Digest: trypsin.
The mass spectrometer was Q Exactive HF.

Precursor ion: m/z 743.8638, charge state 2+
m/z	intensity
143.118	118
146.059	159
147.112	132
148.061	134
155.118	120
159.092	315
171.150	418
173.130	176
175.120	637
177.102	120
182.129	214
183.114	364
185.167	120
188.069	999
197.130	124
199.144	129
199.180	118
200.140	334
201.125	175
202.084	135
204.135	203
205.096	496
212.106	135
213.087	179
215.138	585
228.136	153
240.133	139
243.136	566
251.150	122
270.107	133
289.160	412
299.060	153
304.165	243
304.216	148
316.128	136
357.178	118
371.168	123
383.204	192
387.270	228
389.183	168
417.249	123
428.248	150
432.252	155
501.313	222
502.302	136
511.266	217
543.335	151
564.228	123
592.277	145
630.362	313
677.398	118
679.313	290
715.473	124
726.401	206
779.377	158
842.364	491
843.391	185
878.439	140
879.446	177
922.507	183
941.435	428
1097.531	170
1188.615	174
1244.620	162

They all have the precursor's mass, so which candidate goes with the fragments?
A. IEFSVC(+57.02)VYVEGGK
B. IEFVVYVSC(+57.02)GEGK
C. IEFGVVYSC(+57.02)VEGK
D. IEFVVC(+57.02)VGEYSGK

Answer: C (IEFGVVYSC(+57.02)VEGK). The counts of b and y ions that match are 5 for A, 5 for B, 10 for C and 5 for D.

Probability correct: 0.99
Explained peaks: y1 at 147.112, y2 at 204.135, a2 at 215.138, b2 at 243.136, FGV internal at 304.165, y4 at 432.252, y5 at 592.277, y6 at 679.313, y7 at 842.364, y8 at 941.435, y10 at 1097.531, y11 at 1244.620